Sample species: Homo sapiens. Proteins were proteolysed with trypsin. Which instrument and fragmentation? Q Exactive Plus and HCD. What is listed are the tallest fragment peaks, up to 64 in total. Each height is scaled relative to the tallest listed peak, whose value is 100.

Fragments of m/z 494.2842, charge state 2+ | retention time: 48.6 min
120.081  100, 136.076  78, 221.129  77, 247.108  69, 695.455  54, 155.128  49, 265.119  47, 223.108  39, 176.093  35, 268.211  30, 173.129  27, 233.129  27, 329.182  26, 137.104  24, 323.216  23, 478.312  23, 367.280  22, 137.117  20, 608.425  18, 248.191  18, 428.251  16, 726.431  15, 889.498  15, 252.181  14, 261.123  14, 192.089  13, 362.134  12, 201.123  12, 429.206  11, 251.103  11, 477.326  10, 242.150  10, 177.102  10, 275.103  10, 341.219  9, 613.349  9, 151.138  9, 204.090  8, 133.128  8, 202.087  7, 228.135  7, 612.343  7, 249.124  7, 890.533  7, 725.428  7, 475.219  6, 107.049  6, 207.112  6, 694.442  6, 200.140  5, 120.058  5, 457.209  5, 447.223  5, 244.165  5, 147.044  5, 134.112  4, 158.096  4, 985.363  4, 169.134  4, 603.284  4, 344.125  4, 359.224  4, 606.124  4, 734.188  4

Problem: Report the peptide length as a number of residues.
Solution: 8 residues.

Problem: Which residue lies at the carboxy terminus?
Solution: It is lysine (K).

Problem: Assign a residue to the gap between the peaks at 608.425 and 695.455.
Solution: Subtraction gives 87.030, which matches the residue mass of serine (S) (87.032).

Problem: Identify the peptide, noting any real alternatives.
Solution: EYSLQVLK[+8.0142] [99%]

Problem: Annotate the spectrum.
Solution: 136.08 imm(Y) | 695.46 y6+ | 155.13 y1+ | 265.12 a2+ | 268.21 y2+ | 329.18 internal SLQ | 478.31 y4-NH3+ | 367.28 y3+ | 137.12 y1-H2O+ | 608.43 y5+ | 428.25 internal SLQV | 362.13 b3-H2O+ | 477.33 y4-H2O+ | 275.10 b2-H2O+ | 341.22 internal LQV | 475.22 b4-H2O+ | 603.28 b5-H2O+